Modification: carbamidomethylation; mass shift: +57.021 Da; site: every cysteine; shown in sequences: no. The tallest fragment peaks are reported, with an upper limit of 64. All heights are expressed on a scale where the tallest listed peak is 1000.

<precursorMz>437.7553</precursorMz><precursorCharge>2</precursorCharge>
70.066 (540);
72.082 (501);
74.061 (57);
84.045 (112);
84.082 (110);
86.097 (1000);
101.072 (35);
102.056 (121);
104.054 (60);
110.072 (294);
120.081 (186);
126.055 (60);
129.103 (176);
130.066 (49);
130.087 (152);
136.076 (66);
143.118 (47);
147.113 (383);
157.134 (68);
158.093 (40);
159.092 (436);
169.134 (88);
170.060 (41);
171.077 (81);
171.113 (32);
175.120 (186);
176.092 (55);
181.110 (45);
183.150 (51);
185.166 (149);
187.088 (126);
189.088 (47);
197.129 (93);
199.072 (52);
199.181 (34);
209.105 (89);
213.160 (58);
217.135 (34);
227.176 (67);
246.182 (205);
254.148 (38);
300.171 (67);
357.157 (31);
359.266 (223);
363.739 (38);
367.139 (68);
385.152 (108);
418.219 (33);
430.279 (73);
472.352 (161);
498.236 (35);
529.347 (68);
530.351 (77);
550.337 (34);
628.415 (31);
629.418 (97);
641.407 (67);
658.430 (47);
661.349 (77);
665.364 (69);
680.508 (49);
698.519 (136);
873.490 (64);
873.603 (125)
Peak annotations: immonium V (72.082); immonium E-H2O (84.045); immonium K-NH3 (84.082); immonium L/I (86.097); a1 (102.056); y1-H2O (129.103); y1-NH3 (130.087); y1 (147.113); immonium W (159.092); int LV-CO (185.166); a2 (189.088); b2-H2O (199.072); int LL-CO (199.181); int LV (213.160); int LL (227.176); y2 (246.182); int WL (300.171); y3 (359.266); b3-H2O (385.152); y4 (472.352); b4-H2O (498.236); y5-NH3 (641.407); y5 (658.430)
Top hit: ESWLLVK [0.99]
Formula: C42H67N9O11
Intensity explained: 55%
Cleavages seen: 5 of 6
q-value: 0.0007
From protein: DNA ligase-like protein (SRIMR7_08175, A0ABY3YWB2)
Position in protein: 162-168
Order not fixed by the main ion series: E1-S2

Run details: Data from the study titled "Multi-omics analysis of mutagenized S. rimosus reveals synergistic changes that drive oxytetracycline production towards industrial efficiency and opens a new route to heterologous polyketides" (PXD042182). Sample organism: Streptomyces rimosus subsp. rimosus. Conditions of this sample: material: cells. Cleavage enzyme: trypsin. The mass spectrometer used for acquisition was Q Exactive HF. Charge deconvolution was applied to those fragments whose charge was readable.